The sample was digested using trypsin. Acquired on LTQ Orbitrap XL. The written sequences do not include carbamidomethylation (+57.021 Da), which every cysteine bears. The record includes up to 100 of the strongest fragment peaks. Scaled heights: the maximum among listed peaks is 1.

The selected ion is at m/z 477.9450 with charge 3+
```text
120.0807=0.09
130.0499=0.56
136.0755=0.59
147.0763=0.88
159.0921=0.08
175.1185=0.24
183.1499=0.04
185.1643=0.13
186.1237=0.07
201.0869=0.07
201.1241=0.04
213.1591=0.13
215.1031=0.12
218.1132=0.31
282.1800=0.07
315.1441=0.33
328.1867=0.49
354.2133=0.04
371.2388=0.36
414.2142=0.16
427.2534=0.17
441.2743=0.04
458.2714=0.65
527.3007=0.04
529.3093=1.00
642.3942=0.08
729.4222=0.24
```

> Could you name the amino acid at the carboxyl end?
R = arginine.

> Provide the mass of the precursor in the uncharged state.
M = (m/z − 1.00728) × 3 = 1430.813 Da.

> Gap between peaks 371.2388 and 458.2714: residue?
The spacing comes out at 87.0326. That corresponds to serine (S), residue mass 87.0320.

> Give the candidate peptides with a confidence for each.
VDLVIYSLASPVR [very high, 99%]

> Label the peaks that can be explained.
175.12,y1+
371.24,y3+
186.12,y3++
458.27,y4+
529.31,y5+
642.39,y6+
729.42,y7+
215.10,b2+
328.19,b3+
427.25,b4+
354.21,y3-NH3+
185.16,internal LV-CO
201.12,internal SL
213.16,internal LV
136.08,immonium Y

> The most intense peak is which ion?
m/z 529.3093 is labelled y5+, which refers to the last 5 residues (ASPVR), charge 1+.

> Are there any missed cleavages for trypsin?
No, none.